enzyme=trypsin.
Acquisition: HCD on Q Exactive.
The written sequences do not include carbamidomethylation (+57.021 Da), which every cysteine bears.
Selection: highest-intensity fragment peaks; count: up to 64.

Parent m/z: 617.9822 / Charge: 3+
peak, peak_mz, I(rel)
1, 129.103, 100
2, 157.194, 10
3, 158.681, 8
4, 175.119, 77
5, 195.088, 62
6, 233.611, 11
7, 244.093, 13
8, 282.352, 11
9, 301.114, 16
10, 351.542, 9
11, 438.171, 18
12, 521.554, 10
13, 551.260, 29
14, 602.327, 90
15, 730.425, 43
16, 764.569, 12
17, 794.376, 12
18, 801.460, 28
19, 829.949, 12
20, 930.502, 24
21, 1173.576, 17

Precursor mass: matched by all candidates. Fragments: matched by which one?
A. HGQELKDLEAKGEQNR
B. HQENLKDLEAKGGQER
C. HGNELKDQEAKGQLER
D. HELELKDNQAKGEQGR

Selected: C, HGNELKDQEAKGQLER.

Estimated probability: 99%
Peak identities: 175.12 = y1, 195.09 = b2, 244.09 = int(NE), 301.11 = int(GNE), 438.17 = b4, 551.26 = b5, 602.33 = y5, 730.43 = y6, 794.38 = b7, 801.46 = y7, 930.50 = y8, 1173.58 = y10